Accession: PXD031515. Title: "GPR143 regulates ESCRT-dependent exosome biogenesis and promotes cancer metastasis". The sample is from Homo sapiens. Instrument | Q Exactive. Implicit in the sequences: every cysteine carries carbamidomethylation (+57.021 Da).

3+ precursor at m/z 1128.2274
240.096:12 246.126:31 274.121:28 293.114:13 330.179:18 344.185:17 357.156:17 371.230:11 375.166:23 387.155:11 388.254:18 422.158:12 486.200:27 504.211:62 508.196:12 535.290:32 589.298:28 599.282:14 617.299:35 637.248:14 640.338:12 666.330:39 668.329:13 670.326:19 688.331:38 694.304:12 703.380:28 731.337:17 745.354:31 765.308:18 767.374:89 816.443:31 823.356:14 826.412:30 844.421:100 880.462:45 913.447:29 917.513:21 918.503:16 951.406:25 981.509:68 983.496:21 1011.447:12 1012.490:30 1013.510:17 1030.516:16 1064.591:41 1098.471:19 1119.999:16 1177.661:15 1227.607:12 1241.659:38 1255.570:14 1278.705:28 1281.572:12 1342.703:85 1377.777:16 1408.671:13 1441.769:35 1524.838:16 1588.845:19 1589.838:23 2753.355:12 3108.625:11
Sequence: CLTEIAGVSVSQYEEQFVTLFTLTMM(+15.99)QLK
Match confidence: 98%
Chemical formula: C150H240N34O48S3; Precursor mass error: +1.7 ppm; Share of listed intensity explained: 79%; Backbone bonds with an ion: 19 of 28; From protein: Exportin-1 (XPO1, O14980); Position in protein: 267-295; Residues the ladder does not order: C1-L2, S9-V10, S11-Y13, E14-Q16, L20-F21, Q27-K29
Peak assignments:
240.096 12 ?
246.126 31 a2
274.121 28 b2
293.114 13 int. YE
330.179 18 ?
344.185 17 int. LTE
357.156 17 b3-18
371.230 11 y3-17
375.166 23 b3
387.155 11 int. EEQ
388.254 18 y3
422.158 12 int. YEE
486.200 27 b4-18
504.211 62 b4
508.196 12 int. SQYE
535.290 32 y4
589.298 28 a5
599.282 14 b5-18
617.299 35 b5
637.248 14 ?
640.338 12 ?
666.330 39 y5
668.329 13 ?
670.326 19 b6-18
688.331 38 b6
694.304 12 ?
703.380 28 y6-64
731.337 17 ?
745.354 31 b7
765.308 18 ?
767.374 89 y6
816.443 31 ?
823.356 14 ?
826.412 30 b8-18
844.421 100 b8
880.462 45 y7
913.447 29 b9-18
917.513 21 y8-64
918.503 16 y8-64+i
951.406 25 ?
981.509 68 y8
983.496 21 ?
1011.447 12 ?
1012.490 30 ?
1013.510 17 ?
1030.516 16 b10
1064.591 41 y9-64
1098.471 19 ?
1119.999 16 ?
1177.661 15 y10-64
1227.607 12 b12-18
1241.659 38 y10
1255.570 14 ?
1278.705 28 y11-64
1281.572 12 ?
1342.703 85 y11
1377.777 16 y12-64
1408.671 13 b13
1441.769 35 y12
1524.838 16 y13-64
1588.845 19 y13
1589.838 23 y13+i
2753.355 12 ?
3108.625 11 ?